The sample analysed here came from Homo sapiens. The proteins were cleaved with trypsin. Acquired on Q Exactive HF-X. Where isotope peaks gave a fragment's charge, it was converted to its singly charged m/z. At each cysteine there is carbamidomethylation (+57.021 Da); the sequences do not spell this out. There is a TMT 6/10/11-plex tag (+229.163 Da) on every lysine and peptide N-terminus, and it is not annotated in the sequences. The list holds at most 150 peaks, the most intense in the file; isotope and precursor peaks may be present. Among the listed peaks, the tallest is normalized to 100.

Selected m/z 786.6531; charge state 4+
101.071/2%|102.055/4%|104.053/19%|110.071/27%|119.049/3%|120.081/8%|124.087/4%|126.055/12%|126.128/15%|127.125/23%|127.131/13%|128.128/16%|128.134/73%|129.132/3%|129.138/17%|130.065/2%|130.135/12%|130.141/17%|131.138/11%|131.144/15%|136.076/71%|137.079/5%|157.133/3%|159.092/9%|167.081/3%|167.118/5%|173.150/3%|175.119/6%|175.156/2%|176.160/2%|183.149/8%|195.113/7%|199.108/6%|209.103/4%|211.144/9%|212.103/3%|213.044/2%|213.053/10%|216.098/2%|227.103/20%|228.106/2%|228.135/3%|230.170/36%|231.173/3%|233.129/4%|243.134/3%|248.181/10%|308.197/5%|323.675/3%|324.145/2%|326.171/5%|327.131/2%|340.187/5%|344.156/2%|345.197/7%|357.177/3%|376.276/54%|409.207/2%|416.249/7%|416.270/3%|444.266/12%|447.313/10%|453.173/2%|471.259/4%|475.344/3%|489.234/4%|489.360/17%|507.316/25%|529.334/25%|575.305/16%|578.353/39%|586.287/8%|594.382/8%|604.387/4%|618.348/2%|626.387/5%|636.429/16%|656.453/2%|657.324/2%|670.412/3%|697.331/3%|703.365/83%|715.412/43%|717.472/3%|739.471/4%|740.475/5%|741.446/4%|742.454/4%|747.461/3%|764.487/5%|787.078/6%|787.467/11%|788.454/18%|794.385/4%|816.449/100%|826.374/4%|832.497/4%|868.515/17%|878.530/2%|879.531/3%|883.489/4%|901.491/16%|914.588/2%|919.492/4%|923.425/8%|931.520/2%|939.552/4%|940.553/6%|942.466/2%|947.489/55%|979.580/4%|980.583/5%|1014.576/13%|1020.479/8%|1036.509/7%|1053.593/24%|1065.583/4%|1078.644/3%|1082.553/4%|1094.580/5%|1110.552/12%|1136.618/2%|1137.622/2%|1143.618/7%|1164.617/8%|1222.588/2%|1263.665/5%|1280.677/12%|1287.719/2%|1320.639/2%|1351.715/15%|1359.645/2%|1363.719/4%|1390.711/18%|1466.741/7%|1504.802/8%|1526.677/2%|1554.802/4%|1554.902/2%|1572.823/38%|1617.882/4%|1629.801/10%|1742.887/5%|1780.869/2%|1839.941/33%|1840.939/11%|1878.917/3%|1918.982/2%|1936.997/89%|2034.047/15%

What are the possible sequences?
DVMAGLMYPPPLYDAHELWHAMK - 99%

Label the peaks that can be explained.
mz,ion
376.28,y1+
507.32,y2+
578.35,y3+
715.41,y4+
901.49,y5+
1014.58,y6+
1143.62,y7+
1280.68,y8+
1351.72,y9+
1466.74,y10+
1629.80,y11+
1742.89,y12+
1839.94,y13+
1937.00,y14+
2034.05,y15+
345.20,b1+
444.27,b2+
575.31,b3+
703.37,b5+
816.45,b6+
947.49,b7+
1110.55,b8+
1918.98,y14-H2O+
416.27,a2+
788.45,a6+
919.49,a7+
1082.55,a8+
167.12,int. PP-CO
183.15,int. PL-CO
195.11,int. PP
209.10,int. AH
211.14,int. PL
243.13,int. EL
308.20,int. PPL
324.15,int. WH
453.17,int. DAHE
471.26,int. PPLY
489.23,int. PLYD
586.29,int. PPLYD
657.32,int. PPLYDA
697.33,int. PLYDAH
102.06,Imm-E
104.05,Imm-M
110.07,Imm-H
136.08,Imm-Y
159.09,Imm-W
230.17,tag ion
126.13,reporter
127.13,reporter
127.13,reporter
128.13,reporter
128.13,reporter
129.13,reporter
129.14,reporter
130.14,reporter
130.14,reporter
131.14,reporter
131.14,reporter
137.08,Imm-Y iso1
231.17,tag ion iso1
1840.94,y13+ iso1

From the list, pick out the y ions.
y1, y2, y3, y4, y5, y6, y7, y8, y9, y10, y11, y12, y13, y14 and y15.

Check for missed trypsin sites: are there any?
Count: 0.

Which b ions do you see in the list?
b1, b2, b3, b5, b6, b7 and b8.

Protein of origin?
Annexin A10 (ANXA10, Q9UJ72), residues 81 to 103.